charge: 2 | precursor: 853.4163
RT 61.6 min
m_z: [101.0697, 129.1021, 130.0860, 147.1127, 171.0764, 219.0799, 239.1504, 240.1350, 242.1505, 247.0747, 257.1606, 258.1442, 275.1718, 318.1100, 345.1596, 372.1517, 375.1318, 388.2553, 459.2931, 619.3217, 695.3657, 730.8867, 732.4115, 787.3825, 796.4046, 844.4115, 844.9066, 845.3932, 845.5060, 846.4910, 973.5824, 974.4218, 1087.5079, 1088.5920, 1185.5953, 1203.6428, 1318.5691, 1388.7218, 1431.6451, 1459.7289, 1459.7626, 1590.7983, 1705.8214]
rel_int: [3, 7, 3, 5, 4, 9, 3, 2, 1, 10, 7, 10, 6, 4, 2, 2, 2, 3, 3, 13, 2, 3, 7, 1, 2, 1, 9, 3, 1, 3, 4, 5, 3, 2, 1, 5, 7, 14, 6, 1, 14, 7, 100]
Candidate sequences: {"DMAGQDDKLIC[Carbamidomethyl]ALQK": "high"}
Modified residues: carbamidomethylation on C11
Chemical formula: C70H120N20O25S2
Calculated mass: 1704.8175 Da
Precursor mass error: +0.3 ppm
Explained intensity: 91%
Bonds covered: 12 of 14
Measured neutral mass: 1704.818 Da
Peak annotations:
Imm-Q	101.0697
y1-H2O	129.1021
y1-NH3	130.0860
y1	147.1127
a2	219.0799
LQ internal	242.1505
b2	247.0747
y2-H2O	257.1606
y2-NH3	258.1442
y2	275.1718
b3	318.1100
IC[Carbamidomethyl]A internal	345.1596
AGQD internal	372.1517
b4	375.1318
y3	388.2553
y4	459.2931
y5	619.3217
y6	732.4115
y14-NH3^2	787.3825
parent-H2O^2	844.4115
parent-NH3^2	844.9066
y8	973.5824
b9	974.4218
b10	1087.5079
y10	1203.6428
b12	1318.5691
y12	1388.7218
b13	1431.6451
y13	1459.7626
y14	1590.7983
parent	1705.8214

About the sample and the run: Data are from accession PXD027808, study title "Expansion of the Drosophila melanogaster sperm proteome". In terms of species, the sample is from Drosophila melanogaster. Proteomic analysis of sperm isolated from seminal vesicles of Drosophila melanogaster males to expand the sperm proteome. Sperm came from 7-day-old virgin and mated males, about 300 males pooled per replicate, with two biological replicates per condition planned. The proteins had been digested by trypsin. The peptides were measured on Q Exactive.